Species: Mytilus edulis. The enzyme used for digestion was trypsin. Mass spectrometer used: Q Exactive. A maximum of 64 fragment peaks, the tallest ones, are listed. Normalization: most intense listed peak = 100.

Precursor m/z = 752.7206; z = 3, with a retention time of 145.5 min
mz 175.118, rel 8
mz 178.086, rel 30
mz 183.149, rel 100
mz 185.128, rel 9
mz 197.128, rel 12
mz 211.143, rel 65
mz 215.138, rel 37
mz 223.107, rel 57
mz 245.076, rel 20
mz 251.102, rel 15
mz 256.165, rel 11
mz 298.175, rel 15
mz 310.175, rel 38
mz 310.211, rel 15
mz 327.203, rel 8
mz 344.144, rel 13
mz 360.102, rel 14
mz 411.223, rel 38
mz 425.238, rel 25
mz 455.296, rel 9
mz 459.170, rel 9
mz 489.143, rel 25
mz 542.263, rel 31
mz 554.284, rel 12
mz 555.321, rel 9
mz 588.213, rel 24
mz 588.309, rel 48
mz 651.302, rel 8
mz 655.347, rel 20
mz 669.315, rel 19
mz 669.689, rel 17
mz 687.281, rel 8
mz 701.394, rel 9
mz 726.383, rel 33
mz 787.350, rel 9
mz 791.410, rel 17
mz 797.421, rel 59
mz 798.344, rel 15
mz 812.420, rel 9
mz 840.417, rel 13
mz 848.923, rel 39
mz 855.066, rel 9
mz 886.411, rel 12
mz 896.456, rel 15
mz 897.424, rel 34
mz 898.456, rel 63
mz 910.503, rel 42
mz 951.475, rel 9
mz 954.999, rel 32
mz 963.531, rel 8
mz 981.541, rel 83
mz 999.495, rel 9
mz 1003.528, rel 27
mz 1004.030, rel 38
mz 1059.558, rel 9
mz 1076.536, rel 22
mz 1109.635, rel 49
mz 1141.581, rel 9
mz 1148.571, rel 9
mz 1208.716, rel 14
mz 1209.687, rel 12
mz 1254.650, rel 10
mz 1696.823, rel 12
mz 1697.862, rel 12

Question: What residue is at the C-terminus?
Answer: It is lysine (K).

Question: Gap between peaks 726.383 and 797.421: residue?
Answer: The gap comes to 71.038. The residue that fits is alanine (A), residue mass 71.037.

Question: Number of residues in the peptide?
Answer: A total of 20 residues.

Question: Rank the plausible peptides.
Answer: YSPLVDEDEVKALAALMTYK (prob. 99%)

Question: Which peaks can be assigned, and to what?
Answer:
- int PL-CO, 183.149
- y9, 981.541
- int PL, 211.143
- y16²⁺, 898.456
- y7, 797.421
- a2, 223.107
- y10, 1109.635
- y8, 910.503
- y15²⁺, 848.923
- y18²⁺ isotope, 1004.030
- y2, 310.175
- y3, 411.223
- y6, 726.383
- y17²⁺, 954.999
- y4, 542.263
- y18²⁺, 1003.528
- int DEDE, 489.143
- int PLVD, 425.238
- y5, 655.347
- int DE, 245.076
- y14²⁺, 791.410
- b2, 251.102
- int SPL, 298.175
- int PLV, 310.211
- int DED, 360.102
- int VDE, 344.144
- y15-NH3²⁺, 840.417
- b16-NH3, 1697.862
- int PLVDE, 554.284
- int ALA, 256.165
- y10²⁺, 555.321
- int AL, 185.128
- int VDED, 459.170
- int ALAA, 327.203
- y9-H2O, 963.531